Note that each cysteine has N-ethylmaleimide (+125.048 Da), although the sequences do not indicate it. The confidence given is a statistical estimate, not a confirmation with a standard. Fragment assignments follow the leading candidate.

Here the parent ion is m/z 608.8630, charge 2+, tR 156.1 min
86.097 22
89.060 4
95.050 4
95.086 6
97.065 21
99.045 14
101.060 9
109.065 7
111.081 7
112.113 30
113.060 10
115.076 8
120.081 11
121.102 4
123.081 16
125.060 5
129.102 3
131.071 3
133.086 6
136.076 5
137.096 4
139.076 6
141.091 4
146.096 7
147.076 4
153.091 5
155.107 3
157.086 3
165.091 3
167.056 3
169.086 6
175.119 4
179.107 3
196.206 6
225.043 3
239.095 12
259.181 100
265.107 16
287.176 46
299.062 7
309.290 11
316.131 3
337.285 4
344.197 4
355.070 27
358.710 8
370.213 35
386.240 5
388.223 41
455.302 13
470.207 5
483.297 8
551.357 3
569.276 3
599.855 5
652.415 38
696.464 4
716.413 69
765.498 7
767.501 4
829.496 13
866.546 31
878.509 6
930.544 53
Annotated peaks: y1+ (175.119), y6+ (716.413), y6++ (358.710), y7+ (829.496), y8+ (930.544), b2+ (287.176), b3+ (388.223), y6-CH4SO+ (652.415), y7-CH4SO+ (765.498), y8-CH4SO+ (866.546), b3-H2O+ (370.213), b4-H2O+ (483.297), a1+ (146.096), a2+ (259.181), parent-H2O++ (599.855), internal PAM[Oxidation] (316.131), imm. L/I (86.097), imm. F (120.081)
Matches:
- [Delta:H(2)C(2)]-FLTLPAM[Oxidation]ILR (prob. 30%)
Precursor neutral mass: 1215.711 Da

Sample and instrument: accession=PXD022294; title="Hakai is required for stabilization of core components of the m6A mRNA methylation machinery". The sample was obtained from Drosophila melanogaster. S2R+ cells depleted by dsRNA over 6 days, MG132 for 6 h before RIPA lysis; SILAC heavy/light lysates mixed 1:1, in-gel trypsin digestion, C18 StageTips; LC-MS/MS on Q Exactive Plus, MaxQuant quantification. Experimental condition: strain: S2R+; material: cells; silac mix: Hakai knockdown (heavy) vs lacZ control knockdown (light), forward. The proteins had been digested by trypsin. Setup: Q Exactive Plus, HCD.